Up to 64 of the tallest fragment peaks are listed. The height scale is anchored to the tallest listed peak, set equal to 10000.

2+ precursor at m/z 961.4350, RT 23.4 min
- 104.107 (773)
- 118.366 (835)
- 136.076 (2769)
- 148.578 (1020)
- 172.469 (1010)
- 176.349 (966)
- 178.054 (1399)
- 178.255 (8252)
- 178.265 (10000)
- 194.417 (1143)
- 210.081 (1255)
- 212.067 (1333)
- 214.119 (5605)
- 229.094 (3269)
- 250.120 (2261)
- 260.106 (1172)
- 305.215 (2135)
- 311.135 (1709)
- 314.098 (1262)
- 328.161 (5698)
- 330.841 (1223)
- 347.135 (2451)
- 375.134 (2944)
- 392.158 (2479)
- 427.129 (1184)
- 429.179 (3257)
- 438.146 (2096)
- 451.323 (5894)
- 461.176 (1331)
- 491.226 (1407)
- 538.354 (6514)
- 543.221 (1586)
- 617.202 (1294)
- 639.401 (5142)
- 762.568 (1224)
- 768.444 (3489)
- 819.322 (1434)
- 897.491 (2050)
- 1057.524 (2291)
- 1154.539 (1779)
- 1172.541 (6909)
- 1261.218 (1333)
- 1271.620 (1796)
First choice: VNNYC(cam)VDC(cam)EETSK(tmtpro) (prob. 99%)
Modified residues: carbamidomethylation on C5, carbamidomethylation on C8 and a TMTpro tag on K13 | Precursor mass error: +1.9 ppm | Intensity explained: 58% | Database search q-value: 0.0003 | From protein: Spectrin beta chain, erythrocytic (Sptb, P15508) | Location: 948-960 | Species: Mus musculus | Observed mass: 1920.855 Da | Residues the ladder does not order: V1-N2
Matched peaks:
mz,ion
451.32,y1
538.35,y2
639.40,y3
768.44,y4
897.49,y5
1057.52,y6
1172.54,y7
1271.62,y8
214.12,b2
328.16,b3
491.23,b4
1154.54,y7-H2O
311.14,b3-NH3
229.09,internal NN
260.11,internal C(cam)V
375.13,internal C(cam)VD
392.16,internal NNY
438.15,internal NYC(cam)
136.08,Imm-Y
305.22,cleaved tag

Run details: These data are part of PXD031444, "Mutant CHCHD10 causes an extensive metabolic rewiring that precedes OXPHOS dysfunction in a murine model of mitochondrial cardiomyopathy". organism=Mus musculus. Sample conditions: material: heart. Proteins were digested with trypsin. Instrument: Orbitrap Fusion Lumos (fragmentation by HCD).